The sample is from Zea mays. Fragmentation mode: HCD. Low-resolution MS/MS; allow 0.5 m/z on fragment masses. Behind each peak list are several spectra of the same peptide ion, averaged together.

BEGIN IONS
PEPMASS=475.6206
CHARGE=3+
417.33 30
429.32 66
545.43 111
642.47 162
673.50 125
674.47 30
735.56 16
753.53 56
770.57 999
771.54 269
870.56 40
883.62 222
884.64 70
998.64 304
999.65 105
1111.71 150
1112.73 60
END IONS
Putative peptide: ITVLDLPQEIRK
Estimated probability: 99%
Other possibilities: none close
Elemental formula: C64H113N17O19
Monoisotopic mass: 1423.8399 Da
Share of listed intensity explained: 89%
Bond coverage: 6 of 11
Residues the ladder does not order: I1-V3, E9-K12
Peak labels: y4+ = 545.43; y5+ = 673.50; y5+ isotope = 674.47; y6-NH3+ = 753.53; y6+ = 770.57; y6+ isotope = 771.54; y7+ = 883.62; y7+ isotope = 884.64; y8+ = 998.64; y8+ isotope = 999.65; y9+ = 1111.71; y9+ isotope = 1112.73